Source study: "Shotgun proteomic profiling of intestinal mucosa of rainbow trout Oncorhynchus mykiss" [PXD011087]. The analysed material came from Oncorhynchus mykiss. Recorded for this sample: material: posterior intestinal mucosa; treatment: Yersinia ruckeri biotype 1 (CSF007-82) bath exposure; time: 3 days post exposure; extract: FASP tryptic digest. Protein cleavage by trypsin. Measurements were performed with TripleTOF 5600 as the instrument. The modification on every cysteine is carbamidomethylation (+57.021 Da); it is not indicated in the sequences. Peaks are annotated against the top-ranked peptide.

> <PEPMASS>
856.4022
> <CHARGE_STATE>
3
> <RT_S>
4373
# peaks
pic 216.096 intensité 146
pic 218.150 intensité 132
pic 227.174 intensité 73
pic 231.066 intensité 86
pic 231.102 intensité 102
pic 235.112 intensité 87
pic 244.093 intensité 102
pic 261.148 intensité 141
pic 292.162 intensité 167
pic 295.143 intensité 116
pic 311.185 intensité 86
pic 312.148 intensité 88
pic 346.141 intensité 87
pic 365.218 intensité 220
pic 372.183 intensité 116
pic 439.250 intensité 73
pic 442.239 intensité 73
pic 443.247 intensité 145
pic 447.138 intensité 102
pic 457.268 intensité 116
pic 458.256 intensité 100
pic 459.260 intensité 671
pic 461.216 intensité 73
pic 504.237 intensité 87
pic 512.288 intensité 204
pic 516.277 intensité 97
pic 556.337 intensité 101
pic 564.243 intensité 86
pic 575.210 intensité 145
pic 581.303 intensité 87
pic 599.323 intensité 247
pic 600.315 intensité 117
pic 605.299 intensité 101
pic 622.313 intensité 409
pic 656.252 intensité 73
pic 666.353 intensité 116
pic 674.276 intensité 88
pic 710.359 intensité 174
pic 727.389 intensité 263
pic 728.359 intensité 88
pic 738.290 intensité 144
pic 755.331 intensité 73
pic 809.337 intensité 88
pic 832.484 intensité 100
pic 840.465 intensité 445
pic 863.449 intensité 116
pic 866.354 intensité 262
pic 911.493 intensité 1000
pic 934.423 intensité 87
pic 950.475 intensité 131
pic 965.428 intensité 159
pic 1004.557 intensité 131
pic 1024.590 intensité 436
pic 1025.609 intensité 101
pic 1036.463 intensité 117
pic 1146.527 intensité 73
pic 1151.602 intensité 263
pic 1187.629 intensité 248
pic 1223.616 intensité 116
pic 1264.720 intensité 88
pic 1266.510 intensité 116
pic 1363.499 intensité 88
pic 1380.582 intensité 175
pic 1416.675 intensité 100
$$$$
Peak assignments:
m/z 218.15: y2+ +AK
m/z 365.22: y3+ +F
m/z 512.29: y4+ +F
m/z 599.32: y5+ +S
m/z 727.39: y6+ +Q
m/z 840.47: y7+ +L
m/z 911.49: y8+ +A
m/z 1024.59: y9+ +L
m/z 1187.63: y10+ +Y
m/z 292.16: b2+ +YK
m/z 738.29: b6+
m/z 866.35: b7+ +Q
m/z 965.43: b8+ +V
m/z 1036.46: b9+ +A
m/z 1266.51: b11+ +DD
m/z 1380.58: b12+ +N
m/z 581.30: y5-H2O+
m/z 710.36: y6-NH3+
m/z 244.09: internal-DQ
m/z 295.14: internal-FF
m/z 447.14: internal-TDDD
Putative peptide: YKTDDDQVADDNYLALQSFFAK - very high, 99%
Mods: none | Calculated mass: 2566.1864 Da | Share of listed intensity explained: 48% | Cleavages seen: 15 of 21 | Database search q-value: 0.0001 | Neutral mass: 2566.185 Da | Stretches of unproven order: Y1-K2, T3-D6, A21-K22